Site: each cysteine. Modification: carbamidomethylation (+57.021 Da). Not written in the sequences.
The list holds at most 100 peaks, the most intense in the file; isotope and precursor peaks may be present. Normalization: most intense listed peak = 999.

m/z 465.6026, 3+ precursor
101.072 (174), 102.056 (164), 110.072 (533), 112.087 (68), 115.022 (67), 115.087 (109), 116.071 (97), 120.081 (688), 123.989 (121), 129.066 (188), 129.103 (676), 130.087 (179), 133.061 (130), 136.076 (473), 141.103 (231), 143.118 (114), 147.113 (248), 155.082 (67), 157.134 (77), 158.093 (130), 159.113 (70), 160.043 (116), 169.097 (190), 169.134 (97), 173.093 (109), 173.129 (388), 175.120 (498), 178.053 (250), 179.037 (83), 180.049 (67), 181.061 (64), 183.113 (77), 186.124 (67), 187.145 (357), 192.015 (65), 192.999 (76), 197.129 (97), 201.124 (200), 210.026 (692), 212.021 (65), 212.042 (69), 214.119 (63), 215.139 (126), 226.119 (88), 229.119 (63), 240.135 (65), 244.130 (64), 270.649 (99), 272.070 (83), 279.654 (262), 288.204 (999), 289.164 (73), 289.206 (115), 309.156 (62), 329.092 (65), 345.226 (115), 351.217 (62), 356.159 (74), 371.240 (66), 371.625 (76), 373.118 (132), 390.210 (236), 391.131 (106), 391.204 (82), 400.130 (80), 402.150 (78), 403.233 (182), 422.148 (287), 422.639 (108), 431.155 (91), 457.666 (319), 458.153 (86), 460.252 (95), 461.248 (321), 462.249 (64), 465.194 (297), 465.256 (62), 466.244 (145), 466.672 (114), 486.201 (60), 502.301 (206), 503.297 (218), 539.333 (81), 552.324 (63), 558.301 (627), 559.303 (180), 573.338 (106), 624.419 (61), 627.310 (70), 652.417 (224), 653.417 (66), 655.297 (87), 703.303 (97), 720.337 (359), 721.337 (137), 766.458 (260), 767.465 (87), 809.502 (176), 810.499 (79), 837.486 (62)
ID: TLRPALNAPATGGR
Chance of being right: 99%
Close rivals: none found
Mods: none | Formula: C59H103N21O18 | Precursor error: +5.0 ppm | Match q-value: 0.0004 | Neutral mass: 1393.786 Da | Residues whose order the peaks leave open: T1-L2, P4-A5
Assigned peaks: 175.120 (y1), 289.164 (y3), 390.210 (y4), 461.248 (y5), 558.301 (y6), 279.654 (y6++), 215.139 (b2), 371.240 (b3), 186.124 (b3++), 539.333 (b5), 652.417 (b6), 766.458 (b7), 503.297 (b10++), 158.093 (y1-NH3), 270.649 (y6-H2O++), 197.129 (b2-H2O), 187.145 (a2), 624.419 (a6), 240.135 (APA internal), 112.087 (Imm-R-NH3), 462.249 (y5 13C), 559.303 (y6 13C), 653.417 (b6 13C), 767.465 (b7 13C)

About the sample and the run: Cleaved with trypsin. Mass spectrometer: Q Exactive. Fragmentation method: HCD.